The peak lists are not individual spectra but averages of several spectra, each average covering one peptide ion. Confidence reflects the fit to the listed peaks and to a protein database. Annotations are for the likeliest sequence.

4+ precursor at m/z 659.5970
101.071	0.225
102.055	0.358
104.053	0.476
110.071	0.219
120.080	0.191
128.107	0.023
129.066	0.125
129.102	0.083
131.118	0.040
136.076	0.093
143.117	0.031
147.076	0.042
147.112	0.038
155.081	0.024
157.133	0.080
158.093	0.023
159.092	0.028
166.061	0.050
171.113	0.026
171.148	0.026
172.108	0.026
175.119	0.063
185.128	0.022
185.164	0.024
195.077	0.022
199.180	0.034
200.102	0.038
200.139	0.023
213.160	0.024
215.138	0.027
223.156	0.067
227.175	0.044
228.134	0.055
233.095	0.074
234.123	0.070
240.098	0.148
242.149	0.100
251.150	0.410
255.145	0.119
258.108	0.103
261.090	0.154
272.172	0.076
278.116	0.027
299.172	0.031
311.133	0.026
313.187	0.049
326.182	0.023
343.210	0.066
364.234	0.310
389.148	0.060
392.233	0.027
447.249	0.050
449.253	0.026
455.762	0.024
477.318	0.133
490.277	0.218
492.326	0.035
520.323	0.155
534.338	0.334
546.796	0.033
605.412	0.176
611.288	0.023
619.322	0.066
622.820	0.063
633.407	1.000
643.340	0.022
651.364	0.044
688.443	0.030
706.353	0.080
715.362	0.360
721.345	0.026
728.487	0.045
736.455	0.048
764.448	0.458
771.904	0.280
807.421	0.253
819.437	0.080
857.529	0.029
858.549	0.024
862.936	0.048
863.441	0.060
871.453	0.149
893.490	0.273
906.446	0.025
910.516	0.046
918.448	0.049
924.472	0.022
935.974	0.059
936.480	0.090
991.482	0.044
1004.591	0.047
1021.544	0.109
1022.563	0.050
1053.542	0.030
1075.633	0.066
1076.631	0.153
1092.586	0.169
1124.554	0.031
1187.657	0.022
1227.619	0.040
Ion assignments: imm Q = 101.07 | imm E = 102.06 | imm M = 104.05 | imm H = 110.07 | imm F = 120.08 | internal-LG-CO = 143.12 | internal-AI-CO = 157.13 | y1-NH3 = 158.09 | internal-LG = 171.11 | y3 2+ = 172.11 | y1 = 175.12 | internal-AI = 185.13 | internal-IL-CO = 199.18 | internal-QA = 200.10 | a2 = 223.16 | internal-IL = 227.18 | internal-ME-CO = 233.10 | internal-EQ-H2O = 240.10 | b2 = 251.15 | y2-NH3 = 255.15 | internal-EQ = 258.11 | internal-ME = 261.09 | y2 = 272.17 | internal-QAI = 313.19 | y3-NH3 = 326.18 | y3 = 343.21 | b3 = 364.23 | internal-MEQ = 389.15 | b8 2+ = 447.25 | b4 = 477.32 | y4 = 490.28 | b5 = 534.34 | b10 2+ = 546.80 | a6 = 605.41 | y5 = 619.32 | y11 2+ = 622.82 | b6 = 633.41 | y6 = 706.35 | a7 = 736.46 | b7 = 764.45 | y7 = 819.44 | y16-H2O 2+ = 862.94 | y16-H2O 2+ M+1 = 863.44 | b8 = 893.49 | y9 = 991.48 | b9 = 1021.54 | b9 M+1 = 1022.56 | b10 = 1092.59 | b11-H2O = 1187.66 | y11-NH3 = 1227.62
What it could be:
1. LHILGVMEQAIN(deam)APRGDISEFAPR, favoured, 70%
2. LHILGVMEQ(deam)AINAPRGDISEFAPR, outside chance, 25%
The fragments leave the site open.
Protein: Polyribonucleotide nucleotidyltransferase (pnp, P05055)
Protein positions: 531-554
Taxon: Escherichia coli

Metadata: The biological source of the sample is Escherichia coli. Spectra were acquired by HCD fragmentation.